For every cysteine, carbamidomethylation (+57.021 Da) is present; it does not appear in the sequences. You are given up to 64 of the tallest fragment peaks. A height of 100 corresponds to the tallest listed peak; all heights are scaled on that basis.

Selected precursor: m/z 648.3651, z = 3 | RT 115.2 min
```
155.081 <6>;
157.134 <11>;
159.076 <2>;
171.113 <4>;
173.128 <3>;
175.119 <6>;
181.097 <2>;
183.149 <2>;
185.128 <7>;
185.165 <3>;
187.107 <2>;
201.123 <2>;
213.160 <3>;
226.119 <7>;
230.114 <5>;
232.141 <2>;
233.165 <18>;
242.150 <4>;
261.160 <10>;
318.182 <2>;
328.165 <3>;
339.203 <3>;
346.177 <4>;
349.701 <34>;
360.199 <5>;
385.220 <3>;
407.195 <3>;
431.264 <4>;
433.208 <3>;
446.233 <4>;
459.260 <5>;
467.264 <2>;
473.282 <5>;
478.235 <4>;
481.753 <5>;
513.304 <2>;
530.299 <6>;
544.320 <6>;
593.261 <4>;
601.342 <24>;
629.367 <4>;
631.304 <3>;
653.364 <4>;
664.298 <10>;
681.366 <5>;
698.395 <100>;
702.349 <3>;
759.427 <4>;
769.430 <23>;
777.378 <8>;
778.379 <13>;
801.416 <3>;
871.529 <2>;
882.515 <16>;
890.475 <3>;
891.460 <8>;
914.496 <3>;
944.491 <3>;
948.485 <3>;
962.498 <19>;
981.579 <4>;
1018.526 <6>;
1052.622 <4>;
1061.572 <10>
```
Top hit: FLGDPTFLAVLAPGALQGR (99%)
Calculated mass: 1942.0676 Da
Matched intensity: 82%
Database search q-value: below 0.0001
Protein: Flagellar motor switch protein FliM (MXAN_2445, Q1D9K8)
Residues: 114-132
Taxon: Myxococcus xanthus
Measured neutral mass: 1942.073 Da
What each peak is: int PG 155.081; int LA-CO 157.134; int LG 171.113; y1 175.119; int LA 185.128; int VL-CO 185.165; int VL 213.160; int APG 226.119; y2 232.141; a2 233.165; int LQ 242.150; b2 261.160; b3 318.182; int PTF-H2O 328.165; int LAPG 339.203; int PTF 346.177; y7^2 349.701; y3 360.199; y8^2 385.220; int FLAV 431.264; b4 433.208; int PTFL 459.260; int PGALQ 467.264; y4 473.282; int PTFLA 530.299; y5 544.320; y6 601.342; int PTFLAV 629.367; b6 631.304; y7-NH3 681.366; y7 698.395; y8 769.430; b7 778.379; y9 882.515; b8 891.460; b9-H2O 944.491; b9 962.498; y10 981.579; y11 1052.622; b10 1061.572

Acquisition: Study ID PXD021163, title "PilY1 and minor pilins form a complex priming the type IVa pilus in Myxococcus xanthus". Sampled organism(s): Myxococcus xanthus DK 1622. Cleavage enzyme: trypsin. Note that the instrument was Q Exactive.